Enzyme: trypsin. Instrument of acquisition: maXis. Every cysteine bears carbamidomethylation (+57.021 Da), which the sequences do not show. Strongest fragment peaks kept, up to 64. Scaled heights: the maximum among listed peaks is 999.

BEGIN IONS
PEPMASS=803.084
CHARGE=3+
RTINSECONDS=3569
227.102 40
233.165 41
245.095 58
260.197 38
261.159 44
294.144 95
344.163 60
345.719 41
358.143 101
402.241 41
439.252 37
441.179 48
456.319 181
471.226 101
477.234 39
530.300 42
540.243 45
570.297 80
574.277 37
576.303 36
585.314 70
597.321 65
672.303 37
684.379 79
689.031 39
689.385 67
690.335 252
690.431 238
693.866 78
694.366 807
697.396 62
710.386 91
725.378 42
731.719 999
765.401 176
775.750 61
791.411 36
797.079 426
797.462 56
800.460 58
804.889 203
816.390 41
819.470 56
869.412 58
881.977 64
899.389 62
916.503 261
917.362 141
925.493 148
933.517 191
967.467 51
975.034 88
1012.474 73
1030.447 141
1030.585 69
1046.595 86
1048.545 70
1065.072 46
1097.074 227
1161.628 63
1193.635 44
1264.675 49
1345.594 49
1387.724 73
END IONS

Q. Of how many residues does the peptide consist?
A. 23 residues.

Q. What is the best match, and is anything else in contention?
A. (+42.01)-ATPM(+15.99)VSSAGGLLAM(+15.99)LNEPHPVLK [0.99]

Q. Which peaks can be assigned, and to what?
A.
  260.197 y2
  294.144 b3-H2O
  344.163 int. PM(+15.99)V
  345.719 y6++
  441.179 b4-H2O
  456.319 y4
  540.243 b5-H2O
  597.321 y10++
  689.385 y12++
  690.431 y6
  731.719 y21+++
  765.401 y22+++
  797.079 precursor-H2O+++
  819.470 y7
  881.977 y17++
  899.389 b10-H2O
  925.493 y18++
  933.517 y8
  967.467 b19-H2O++
  975.034 y19++
  1012.474 b11-H2O
  1046.595 y9
  1048.545 y20++
  1065.072 y21-CH4SO++
  1097.074 y21++
  1193.635 y10
  1264.675 y11